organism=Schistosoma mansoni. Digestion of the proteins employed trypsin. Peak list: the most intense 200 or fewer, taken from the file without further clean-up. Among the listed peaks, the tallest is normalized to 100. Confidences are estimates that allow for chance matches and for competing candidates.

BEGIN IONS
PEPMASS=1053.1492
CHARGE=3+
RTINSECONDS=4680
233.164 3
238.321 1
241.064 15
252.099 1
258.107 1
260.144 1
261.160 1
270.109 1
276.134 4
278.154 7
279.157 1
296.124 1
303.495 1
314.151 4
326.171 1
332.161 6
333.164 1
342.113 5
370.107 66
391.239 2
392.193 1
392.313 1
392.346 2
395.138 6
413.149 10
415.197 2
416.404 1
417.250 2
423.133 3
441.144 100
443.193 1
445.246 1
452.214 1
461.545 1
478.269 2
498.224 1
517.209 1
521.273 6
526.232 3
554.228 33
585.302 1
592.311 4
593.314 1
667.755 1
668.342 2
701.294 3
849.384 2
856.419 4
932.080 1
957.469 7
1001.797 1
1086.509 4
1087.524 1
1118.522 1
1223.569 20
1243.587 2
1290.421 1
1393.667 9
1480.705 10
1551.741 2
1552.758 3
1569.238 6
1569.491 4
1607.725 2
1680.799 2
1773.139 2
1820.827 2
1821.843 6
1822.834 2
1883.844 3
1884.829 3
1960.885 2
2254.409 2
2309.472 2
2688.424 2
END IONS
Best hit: C(pyrocam)PEALFQPSFLGM(ox)EASGIHETTYNSIMK [0.65]; C(pyrocam)PEALFQP(ox)SFLGMEASGIHETTYNSIMK [0.05]; something unlisted [0.30]
Peak annotations (best match): {"441.144": "b4", "370.107": "b3", "554.228": "b5", "1223.569": "y10", "241.064": "b2", "413.149": "a4", "1480.705": "y13", "1393.667": "y12", "957.469": "y8", "278.154": "y2", "332.161": "int. PSF", "342.113": "a3", "592.311": "y5", "276.134": "int. FQ", "1086.509": "y9", "856.419": "y7", "314.151": "int. PSF-18", "1884.829": "y17", "701.294": "b6", "526.232": "a5", "233.164": "int. LF-28", "423.133": "b4-18", "1551.741": "y14", "391.239": "y3", "1680.799": "y15", "478.269": "y4", "445.246": "int. PSFL", "260.144": "y2-18", "261.160": "int. LF", "279.157": "y2 M+1", "333.164": "int. PSF M+1", "593.314": "y5 M+1"}